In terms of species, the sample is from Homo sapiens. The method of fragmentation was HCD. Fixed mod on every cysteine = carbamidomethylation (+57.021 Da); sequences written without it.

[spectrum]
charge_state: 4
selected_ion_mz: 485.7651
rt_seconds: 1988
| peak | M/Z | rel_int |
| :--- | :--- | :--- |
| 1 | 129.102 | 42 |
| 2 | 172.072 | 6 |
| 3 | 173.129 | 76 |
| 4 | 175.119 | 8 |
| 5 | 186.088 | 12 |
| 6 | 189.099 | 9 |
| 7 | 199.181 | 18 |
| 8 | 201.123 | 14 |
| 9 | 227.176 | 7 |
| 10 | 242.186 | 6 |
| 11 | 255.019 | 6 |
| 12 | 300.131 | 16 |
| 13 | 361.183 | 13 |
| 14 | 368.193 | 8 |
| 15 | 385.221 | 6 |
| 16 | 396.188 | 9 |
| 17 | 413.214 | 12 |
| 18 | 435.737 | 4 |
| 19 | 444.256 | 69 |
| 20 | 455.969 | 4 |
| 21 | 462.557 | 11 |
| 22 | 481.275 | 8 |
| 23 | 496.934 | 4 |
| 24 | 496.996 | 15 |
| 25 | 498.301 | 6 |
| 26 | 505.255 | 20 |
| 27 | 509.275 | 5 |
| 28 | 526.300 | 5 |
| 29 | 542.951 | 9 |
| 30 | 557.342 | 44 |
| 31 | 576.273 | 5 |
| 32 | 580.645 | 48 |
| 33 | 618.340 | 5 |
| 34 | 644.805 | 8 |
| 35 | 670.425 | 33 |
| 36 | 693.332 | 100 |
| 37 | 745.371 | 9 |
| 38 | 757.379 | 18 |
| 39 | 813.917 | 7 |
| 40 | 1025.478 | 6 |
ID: SLLLKPHQREKMSMEI
ID confidence: 0.90
Calculated monoisotopic mass: 1939.0383 Da | Explained intensity: 47% | Protein: Serine/threonine-protein kinase PLK1 (PLK1, P53350) | Residues: 87-102 | Taxon: Homo sapiens | Neutral mass: 1939.031 Da | Residues the ladder does not order: Q8-I16
Fragment assignments: 173.129 (a2) | 201.123 (b2) | 242.186 (LK internal) | 435.737 (y14^4+) | 462.557 (y11^3+) | 505.255 (y12^3+) | 542.951 (y13^3+) | 576.273 (y9^2+) | 580.645 (y14^3+) | 618.340 (y15^3+) | 644.805 (y10^2+) | 693.332 (y11^2+) | 757.379 (y12^2+) | 813.917 (y13^2+)